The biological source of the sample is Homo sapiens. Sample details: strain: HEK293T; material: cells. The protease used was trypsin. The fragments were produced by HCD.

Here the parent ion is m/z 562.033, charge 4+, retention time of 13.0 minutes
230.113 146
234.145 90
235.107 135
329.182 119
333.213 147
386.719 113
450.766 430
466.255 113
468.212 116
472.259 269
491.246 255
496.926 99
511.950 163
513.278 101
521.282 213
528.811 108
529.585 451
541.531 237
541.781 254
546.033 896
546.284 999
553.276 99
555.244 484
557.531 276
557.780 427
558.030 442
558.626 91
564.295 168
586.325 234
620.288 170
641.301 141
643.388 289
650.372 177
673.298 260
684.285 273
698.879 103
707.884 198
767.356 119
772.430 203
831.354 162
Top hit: KRKTEEKGVDKDFESSSM[Oxidation]K
Posterior probability: 0.99
Modified residues: oxidation on M18 | Monoisotopic mass: 2244.1056 Da | Explained intensity: 77% | Protein match: E3 ubiquitin-protein ligase RBBP6 (RBBP6, Q7Z6E9) | Protein's organism: Homo sapiens
Annotated peaks: y4 468.212, y5 +S 555.244, y6 +E 684.285, y7 +F 831.354, y12²⁺ 673.298, b5 643.388, b6 +E 772.430, b6²⁺ 386.719, b7²⁺ +K 450.766, b9²⁺ +GV 528.811, b10²⁺ +D 586.325, b11²⁺ +K 650.372, b12²⁺ +D 707.884, b12³⁺ 472.259, b13³⁺ +F 521.282, b14³⁺ +E 564.295, y5-CH4SO 491.246, y6-CH4SO 620.288, y7-CH4SO 767.356, y12-CH4SO²⁺ 641.301, b12-H2O²⁺ 698.879, precursor-CH4SO⁴⁺ 546.033, precursor-H2O⁴⁺ 557.531, precursor-NH3⁴⁺ 557.780, precursor-CH4SO⁴⁺ 13C 546.284, precursor-NH3⁴⁺ 13C 558.030